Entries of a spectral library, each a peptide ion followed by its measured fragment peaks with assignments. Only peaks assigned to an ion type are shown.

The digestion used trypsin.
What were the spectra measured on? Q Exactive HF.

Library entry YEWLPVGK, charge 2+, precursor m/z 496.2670
129.102 = 0.090 <y(1)-H2O>
136.076 = 1.000 <imm Y>
159.092 = 0.194 <imm W>
204.134 = 0.327 <y(2)>
265.119 = 0.378 <a(2)>
293.114 = 0.117 <b(2)>
400.255 = 0.763 <y(4)>
513.338 = 0.143 <y(5)>
Conf.: 99%

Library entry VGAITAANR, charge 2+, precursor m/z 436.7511
129.102 = 0.632 <a(2)>
157.097 = 0.644 <b(2)>
175.119 = 0.528 <y(1)>
228.133 = 0.565 <b(3)>
244.128 = 0.263 <int(TAA)>
272.134 = 0.166 <y(2)-NH3>
360.201 = 0.178 <y(3)>
431.236 = 0.319 <y(4)>
532.282 = 1.000 <y(5)>
645.363 = 0.301 <y(6)>
716.404 = 0.305 <y(7)>
773.426 = 0.933 <y(8)>
Conf.: 99%

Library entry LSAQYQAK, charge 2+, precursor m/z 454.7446
129.102 = 1.000 <y(1)-H2O>
130.086 = 0.389 <y(1)-NH3>
136.075 = 0.391 <imm Y>
147.112 = 0.456 <y(1)>
173.128 = 0.790 <a(2)>
183.113 = 0.313 <b(2)-H2O>
201.124 = 0.356 <b(2)>
218.150 = 0.407 <y(2)>
287.135 = 0.283 <int(SAQ)>
328.196 = 0.234 <y(3)-H2O>
329.182 = 0.291 <y(3)-NH3>
346.209 = 0.383 <y(3)>
363.167 = 0.215 <int(AQY)>
509.269 = 0.445 <y(4)>
620.299 = 0.249 <y(5)-NH3>
637.336 = 0.168 <y(5)>
708.358 = 0.658 <y(6)>
795.395 = 0.674 <y(7)>
Conf.: 99%

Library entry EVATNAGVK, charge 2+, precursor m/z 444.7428
129.066 = 0.049 <int(AG)>
129.102 = 0.437 <y(1)-H2O>
130.086 = 0.234 <y(1)-NH3>
145.096 = 0.081 <int(AT-CO)>
147.113 = 0.304 <y(1)>
155.082 = 0.078 <int(AT-H2O)>
158.093 = 0.027 <int(NA-CO)>
173.092 = 0.066 <int(AT)>
186.087 = 0.085 <int(NA)>
201.123 = 1.000 <a(2)>
211.107 = 0.172 <b(2)-H2O>
216.099 = 0.082 <int(TN)>
229.117 = 0.064 <b(2)>
243.109 = 0.124 <int(NAG)>
246.180 = 0.080 <y(2)>
287.135 = 0.080 <int(ATN)>
303.203 = 0.276 <y(3)>
321.685 = 0.014 <y(7)-H2O²⁺>
342.177 = 0.047 <int(NAGV)>
358.171 = 0.053 <int(ATNA)>
374.241 = 0.283 <y(4)>
471.256 = 0.082 <y(5)-NH3>
488.284 = 0.449 <y(5)>
497.238 = 0.062 <b(5)-H2O>
589.330 = 0.533 <y(6)>
642.364 = 0.091 <y(7)-H2O>
660.368 = 0.859 <y(7)>
Conf.: 99%

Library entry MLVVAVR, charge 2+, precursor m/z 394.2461
175.119 = 0.219 <y(1)>
217.137 = 1.000 <a(2)>
245.133 = 0.202 <b(2)>
257.160 = 0.097 <y(2)-NH3>
345.224 = 0.189 <y(3)>
444.293 = 0.427 <y(4)>
543.361 = 0.755 <y(5)>
656.440 = 0.321 <y(6)>
Conf.: 99%